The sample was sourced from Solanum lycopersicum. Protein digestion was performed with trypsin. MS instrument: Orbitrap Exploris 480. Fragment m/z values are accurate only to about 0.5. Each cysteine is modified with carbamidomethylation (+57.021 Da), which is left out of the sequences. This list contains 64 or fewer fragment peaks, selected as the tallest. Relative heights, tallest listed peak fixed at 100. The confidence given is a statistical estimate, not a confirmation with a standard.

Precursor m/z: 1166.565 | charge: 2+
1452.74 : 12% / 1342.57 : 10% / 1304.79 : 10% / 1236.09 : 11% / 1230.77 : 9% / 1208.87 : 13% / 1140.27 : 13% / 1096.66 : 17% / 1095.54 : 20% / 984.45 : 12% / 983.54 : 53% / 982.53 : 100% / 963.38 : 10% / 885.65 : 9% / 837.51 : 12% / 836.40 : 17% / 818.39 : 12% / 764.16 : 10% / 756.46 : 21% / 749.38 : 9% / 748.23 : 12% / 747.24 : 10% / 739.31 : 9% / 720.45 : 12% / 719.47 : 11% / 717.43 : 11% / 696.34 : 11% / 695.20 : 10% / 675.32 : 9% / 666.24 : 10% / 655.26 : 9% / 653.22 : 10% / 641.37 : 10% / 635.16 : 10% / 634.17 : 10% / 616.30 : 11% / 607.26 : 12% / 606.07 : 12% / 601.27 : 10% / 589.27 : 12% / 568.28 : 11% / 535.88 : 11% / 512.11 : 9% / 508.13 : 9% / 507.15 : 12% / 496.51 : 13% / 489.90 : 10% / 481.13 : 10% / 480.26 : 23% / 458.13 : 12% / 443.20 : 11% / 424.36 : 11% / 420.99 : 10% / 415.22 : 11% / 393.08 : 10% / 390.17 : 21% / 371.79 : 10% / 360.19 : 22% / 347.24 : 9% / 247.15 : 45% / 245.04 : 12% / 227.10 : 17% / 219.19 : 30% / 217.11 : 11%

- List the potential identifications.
  VFIMDNCDELIPEYLSFVK
Posterior probability: 0.99
Alternative assignments: none in contention

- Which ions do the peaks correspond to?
  219.19 is a2, 247.15 is b2, 360.19 is b3, 393.08 is y3, 480.26 is y4, 481.13 is y4 13C, 720.45 is b6, 756.46 is y6, 982.53 is y8, 983.54 is y8 13C, 1095.54 is y9, 1096.66 is y9 13C, 1452.74 is y12

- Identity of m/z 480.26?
  m/z 480.26 corresponds to y4, i.e. the last 4 residues (SFVK), charge 1+.

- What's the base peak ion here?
  The peak at m/z 982.53 is y8: the last 8 residues (PEYLSFVK), charge 1+.

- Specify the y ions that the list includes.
  y3, y4, y6, y8, y9 and y12.

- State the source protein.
  Heat shock cognate protein 80 (HSC80, P36181), residues 339 to 357.